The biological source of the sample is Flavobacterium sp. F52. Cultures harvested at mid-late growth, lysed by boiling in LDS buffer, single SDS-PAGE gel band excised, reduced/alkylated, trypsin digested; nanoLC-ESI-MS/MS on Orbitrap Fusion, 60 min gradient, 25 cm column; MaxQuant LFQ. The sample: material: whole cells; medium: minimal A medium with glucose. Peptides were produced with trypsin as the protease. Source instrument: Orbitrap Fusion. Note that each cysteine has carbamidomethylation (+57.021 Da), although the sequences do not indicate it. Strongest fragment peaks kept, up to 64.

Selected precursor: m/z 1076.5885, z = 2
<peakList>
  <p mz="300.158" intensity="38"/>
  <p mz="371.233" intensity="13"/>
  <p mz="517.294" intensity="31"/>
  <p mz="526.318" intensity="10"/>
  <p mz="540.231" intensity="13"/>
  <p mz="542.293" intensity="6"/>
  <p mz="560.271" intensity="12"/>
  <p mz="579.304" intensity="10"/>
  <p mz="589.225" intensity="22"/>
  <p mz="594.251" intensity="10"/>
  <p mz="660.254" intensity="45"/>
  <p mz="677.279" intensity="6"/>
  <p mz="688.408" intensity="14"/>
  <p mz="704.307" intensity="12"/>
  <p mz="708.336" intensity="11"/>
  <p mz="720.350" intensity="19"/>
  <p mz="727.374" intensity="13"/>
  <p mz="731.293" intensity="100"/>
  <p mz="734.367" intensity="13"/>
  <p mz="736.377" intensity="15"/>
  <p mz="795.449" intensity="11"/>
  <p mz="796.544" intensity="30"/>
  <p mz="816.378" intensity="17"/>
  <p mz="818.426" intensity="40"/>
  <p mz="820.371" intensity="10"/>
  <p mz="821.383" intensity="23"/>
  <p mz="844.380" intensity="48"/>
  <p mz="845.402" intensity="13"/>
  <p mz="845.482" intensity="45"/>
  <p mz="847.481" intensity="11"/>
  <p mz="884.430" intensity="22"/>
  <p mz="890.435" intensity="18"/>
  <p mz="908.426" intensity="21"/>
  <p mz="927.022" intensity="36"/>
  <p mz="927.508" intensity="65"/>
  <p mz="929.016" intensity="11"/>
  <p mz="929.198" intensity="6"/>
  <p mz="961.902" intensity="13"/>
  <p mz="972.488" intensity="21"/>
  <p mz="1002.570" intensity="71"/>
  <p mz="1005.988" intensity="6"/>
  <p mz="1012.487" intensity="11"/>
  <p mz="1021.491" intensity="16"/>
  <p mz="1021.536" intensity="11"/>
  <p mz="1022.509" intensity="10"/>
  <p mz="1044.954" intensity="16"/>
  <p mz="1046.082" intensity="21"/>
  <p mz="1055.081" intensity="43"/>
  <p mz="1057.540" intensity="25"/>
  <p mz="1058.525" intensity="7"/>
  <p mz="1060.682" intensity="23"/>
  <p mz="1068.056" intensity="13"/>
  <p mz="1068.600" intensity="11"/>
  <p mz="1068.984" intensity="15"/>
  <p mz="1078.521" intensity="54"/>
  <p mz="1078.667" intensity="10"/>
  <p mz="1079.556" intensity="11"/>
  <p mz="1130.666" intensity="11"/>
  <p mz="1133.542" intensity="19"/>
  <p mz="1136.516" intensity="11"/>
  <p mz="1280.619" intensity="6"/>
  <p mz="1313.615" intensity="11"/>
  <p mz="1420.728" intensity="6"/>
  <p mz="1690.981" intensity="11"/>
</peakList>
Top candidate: IADYPFTTLKPNLGIVAYR
Match confidence: fairly confident
Error: -4.8 ppm; Explained intensity: 17%; Observed mass: 2151.162 Da
Annotated peaks:
y9	1002.57
y15^2	845.48
b3	300.16
y16^2	927.02
b5	560.27
y10	1130.67
b9	1022.51